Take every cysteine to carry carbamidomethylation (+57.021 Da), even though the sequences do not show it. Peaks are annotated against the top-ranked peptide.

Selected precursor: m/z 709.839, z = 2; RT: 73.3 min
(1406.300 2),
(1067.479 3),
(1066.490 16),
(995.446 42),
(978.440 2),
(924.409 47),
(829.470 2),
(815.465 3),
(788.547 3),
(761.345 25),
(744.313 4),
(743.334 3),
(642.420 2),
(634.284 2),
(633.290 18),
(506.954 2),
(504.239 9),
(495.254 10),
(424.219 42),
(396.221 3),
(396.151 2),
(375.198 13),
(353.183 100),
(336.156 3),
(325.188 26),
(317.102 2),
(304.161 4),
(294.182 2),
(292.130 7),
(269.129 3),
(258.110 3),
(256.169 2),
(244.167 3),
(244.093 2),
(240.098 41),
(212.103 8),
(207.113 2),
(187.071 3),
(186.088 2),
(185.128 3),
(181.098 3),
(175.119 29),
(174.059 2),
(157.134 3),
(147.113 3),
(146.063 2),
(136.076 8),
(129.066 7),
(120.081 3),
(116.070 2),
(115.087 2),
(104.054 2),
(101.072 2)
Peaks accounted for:
| m/z | ion |
|---|---|
| 175.12 | y1 +R |
| 304.16 | y2 +E |
| 375.20 | y3 +A |
| 504.24 | y4 +E |
| 633.29 | y5 +E |
| 761.35 | y6 +Q |
| 924.41 | y7 +Y |
| 995.45 | y8 +A |
| 1066.49 | y9 +A |
| 240.10 | b2 +[-17.0265]-QQ |
| 353.18 | b3 +L |
| 424.22 | b4 +A |
| 495.25 | b5 +A |
| 743.33 | y6-H2O |
| 744.31 | y6-NH3 |
| 336.16 | b3-NH3 |
| 212.10 | a2 |
| 325.19 | a3 |
| 157.13 | LA-CO internal |
| 185.13 | LA internal |
| 258.11 | QE internal |
| 292.13 | YQ internal |
| 101.07 | Q immonium |
| 136.08 | Y immonium |
Peptide call: [-17.0265]-QQLAAYQEEAER (99%)
Calculated mass: 1417.6474 Da
Explained intensity: 86%
From protein: WH1 domain-containing protein (HOMER1, A0ABI7YFU2)
Position in protein: 213-224
Protein's organism: Felis catus

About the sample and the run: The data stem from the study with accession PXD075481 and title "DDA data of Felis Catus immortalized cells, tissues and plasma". Sample source (organism): Felis catus. Experimental condition: material: brain tissue; health: healthy. The digesting enzyme was trypsin. MS/MS on Q Exactive HF, fragmentation by HCD.